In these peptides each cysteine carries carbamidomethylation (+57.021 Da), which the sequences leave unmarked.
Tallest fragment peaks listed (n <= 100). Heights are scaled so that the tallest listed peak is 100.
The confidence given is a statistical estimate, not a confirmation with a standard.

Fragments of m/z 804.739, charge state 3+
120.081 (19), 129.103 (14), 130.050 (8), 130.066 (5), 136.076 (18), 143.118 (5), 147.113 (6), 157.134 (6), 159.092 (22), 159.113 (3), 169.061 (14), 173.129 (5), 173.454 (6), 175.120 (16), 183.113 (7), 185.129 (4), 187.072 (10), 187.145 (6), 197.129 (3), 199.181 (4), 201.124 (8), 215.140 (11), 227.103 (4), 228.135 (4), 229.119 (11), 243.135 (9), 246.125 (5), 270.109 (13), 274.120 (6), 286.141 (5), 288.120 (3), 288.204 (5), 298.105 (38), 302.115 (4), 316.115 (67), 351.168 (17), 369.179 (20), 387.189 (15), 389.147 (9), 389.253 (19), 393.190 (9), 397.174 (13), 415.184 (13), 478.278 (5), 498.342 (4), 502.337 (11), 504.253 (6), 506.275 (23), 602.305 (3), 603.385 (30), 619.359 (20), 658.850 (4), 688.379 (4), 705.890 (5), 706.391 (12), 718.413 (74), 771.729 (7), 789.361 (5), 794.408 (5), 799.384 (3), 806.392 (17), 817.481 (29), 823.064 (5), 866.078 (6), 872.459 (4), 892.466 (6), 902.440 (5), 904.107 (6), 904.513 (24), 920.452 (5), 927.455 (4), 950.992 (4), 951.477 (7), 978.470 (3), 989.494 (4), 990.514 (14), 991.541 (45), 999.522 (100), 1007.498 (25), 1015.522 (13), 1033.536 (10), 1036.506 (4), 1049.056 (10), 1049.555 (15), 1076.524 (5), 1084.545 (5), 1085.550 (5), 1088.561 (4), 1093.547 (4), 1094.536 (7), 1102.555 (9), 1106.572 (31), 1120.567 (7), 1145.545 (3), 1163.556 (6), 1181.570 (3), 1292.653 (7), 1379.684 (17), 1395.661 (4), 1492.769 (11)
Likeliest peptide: EGEVPGTHIISWDSSVDTITLR
Match confidence: 0.99
Mods: none
Formula: C105H166N28O37
Theoretical neutral mass: 2411.1969 Da
Matched intensity: 71%
Backbone bonds with an ion: 17 of 21
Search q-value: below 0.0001
Peak labels: [(159.09, "imm W"), (169.06, "b2-H2O+"), (173.13, "internal IS-CO"), (175.12, "y1+"), (183.11, "internal IS-H2O"), (187.07, "b2+"), (187.15, "internal TI-CO"), (197.13, "internal VP"), (201.12, "internal IS"), (215.14, "internal TI"), (229.12, "internal EV"), (246.13, "internal SW-CO"), (274.12, "internal SW"), (286.14, "internal GEV"), (288.12, "a3+"), (288.20, "y2+"), (298.11, "b3-H2O+"), (302.12, "internal WD"), (316.12, "b3+"), (387.19, "a4+"), (389.15, "internal SWD"), (389.25, "y3+"), (393.19, "internal PGTH"), (397.17, "b4-H2O+"), (415.18, "b4+"), (502.34, "y4+"), (506.28, "internal PGTHI"), (603.39, "y5+"), (619.36, "internal PGTHII"), (718.41, "y6+"), (789.36, "b8-H2O+"), (817.48, "y7+"), (902.44, "b9-H2O+"), (904.51, "y8+"), (920.45, "b9+"), (950.99, "y17++"), (990.51, "y18-H2O++"), (991.54, "y9+"), (999.52, "y18++"), (1015.52, "b10-H2O+"), (1033.54, "b10+"), (1049.06, "y19++"), (1049.56, "y19++ iso1"), (1088.56, "y10-H2O+"), (1102.56, "b11-H2O+"), (1106.57, "y10+"), (1120.57, "b11+"), (1292.65, "y11+"), (1379.68, "y12+"), (1492.77, "y13+")]

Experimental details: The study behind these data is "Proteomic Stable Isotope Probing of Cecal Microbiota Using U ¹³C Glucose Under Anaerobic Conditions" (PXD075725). Experimental condition: organism: mouse cecal microbiota; treatment: 100% U-13C glucose labelling; medium: deoxygenated M9 medium with 0.3 g/L sodium thioglycolate; setting: anaerobic incubation. Enzyme used for proteolysis: trypsin. Acquisition: HCD on Orbitrap Fusion Lumos.